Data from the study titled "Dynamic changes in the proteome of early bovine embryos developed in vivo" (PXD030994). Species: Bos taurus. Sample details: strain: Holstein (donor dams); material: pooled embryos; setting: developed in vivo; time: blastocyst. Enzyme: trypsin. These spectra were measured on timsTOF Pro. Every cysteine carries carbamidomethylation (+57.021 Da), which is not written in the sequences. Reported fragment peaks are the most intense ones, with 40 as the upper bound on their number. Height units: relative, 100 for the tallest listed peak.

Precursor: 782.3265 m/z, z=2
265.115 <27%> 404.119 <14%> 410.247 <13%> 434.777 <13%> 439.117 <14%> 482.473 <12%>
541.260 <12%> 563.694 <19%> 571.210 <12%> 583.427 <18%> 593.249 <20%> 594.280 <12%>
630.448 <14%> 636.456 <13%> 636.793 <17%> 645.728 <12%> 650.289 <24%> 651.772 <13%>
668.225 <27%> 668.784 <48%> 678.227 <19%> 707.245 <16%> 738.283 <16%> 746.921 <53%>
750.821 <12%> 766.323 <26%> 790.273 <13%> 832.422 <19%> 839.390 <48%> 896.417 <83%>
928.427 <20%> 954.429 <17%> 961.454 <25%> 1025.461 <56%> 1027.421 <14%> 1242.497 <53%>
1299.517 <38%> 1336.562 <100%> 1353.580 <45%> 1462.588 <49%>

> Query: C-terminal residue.
Lysine (K)

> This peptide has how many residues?
14 residues long.

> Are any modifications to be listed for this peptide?
Yes, the peptide bears oxidation on M11.

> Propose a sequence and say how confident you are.
- TYGGCEGPDAM[Oxidation]YVK (prob. 0.99)

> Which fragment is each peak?
265.115 = b2; 404.119 = int(GGCE); 593.249 = y10^2; 668.225 = b6; 707.245 = b7-H2O; 839.390 = y7; 896.417 = y8; 961.454 = y9-CH4SO; 1025.461 = y9; 1242.497 = y11; 1299.517 = y12; 1462.588 = y13

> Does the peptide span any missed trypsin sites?
None.

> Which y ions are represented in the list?
y7, y8, y9, y10, y11, y12 and y13.